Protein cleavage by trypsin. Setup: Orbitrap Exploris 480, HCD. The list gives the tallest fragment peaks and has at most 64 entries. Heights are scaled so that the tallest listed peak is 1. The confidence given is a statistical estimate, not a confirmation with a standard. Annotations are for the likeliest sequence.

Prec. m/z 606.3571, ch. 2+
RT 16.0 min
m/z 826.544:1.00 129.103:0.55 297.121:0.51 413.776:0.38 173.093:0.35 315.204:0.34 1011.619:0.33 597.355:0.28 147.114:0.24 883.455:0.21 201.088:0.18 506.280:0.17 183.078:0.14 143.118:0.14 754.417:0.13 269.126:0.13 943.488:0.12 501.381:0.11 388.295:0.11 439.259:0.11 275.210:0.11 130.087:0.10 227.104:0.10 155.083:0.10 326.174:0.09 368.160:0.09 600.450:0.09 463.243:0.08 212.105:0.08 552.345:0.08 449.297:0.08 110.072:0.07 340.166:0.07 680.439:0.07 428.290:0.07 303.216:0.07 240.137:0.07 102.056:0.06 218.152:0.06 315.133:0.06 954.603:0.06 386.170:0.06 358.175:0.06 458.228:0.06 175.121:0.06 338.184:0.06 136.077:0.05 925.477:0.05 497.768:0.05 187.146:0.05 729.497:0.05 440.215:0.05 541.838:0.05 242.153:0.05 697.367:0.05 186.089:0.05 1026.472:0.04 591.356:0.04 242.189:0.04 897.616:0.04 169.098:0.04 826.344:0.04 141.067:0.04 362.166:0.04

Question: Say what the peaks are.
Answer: [(102.056, "a1"), (129.103, "y1-H2O"), (130.087, "y1-NH3"), (147.114, "y1"), (169.098, "int. AP"), (173.093, "a2"), (183.078, "b2-H2O"), (186.089, "int. AGG"), (201.088, "b2"), (227.104, "int. PE"), (242.189, "int. LK"), (275.210, "y2"), (297.121, "b4-H2O"), (315.133, "b4"), (326.174, "int. PEV"), (358.175, "a5"), (368.160, "b5-H2O"), (386.170, "b5"), (388.295, "y3"), (413.776, "y7++"), (439.259, "int. PEVI"), (449.297, "y8++"), (501.381, "y4"), (541.838, "y11++"), (552.345, "int. PEVIL"), (597.355, "prec-H2O++"), (600.450, "y5"), (680.439, "int. PEVILK"), (729.497, "y6"), (826.544, "y7"), (954.603, "y9"), (1011.619, "y10")]

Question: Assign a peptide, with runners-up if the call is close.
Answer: EAGGAPEVILKK
Conf.: near certain, 99%
Probable second peptide in the scan: AEKEYYLPAK/2 at m/z 606.32, with y2 218.152, y3 315.204, y4 428.290, b4 458.228, y5 591.356, y6 754.417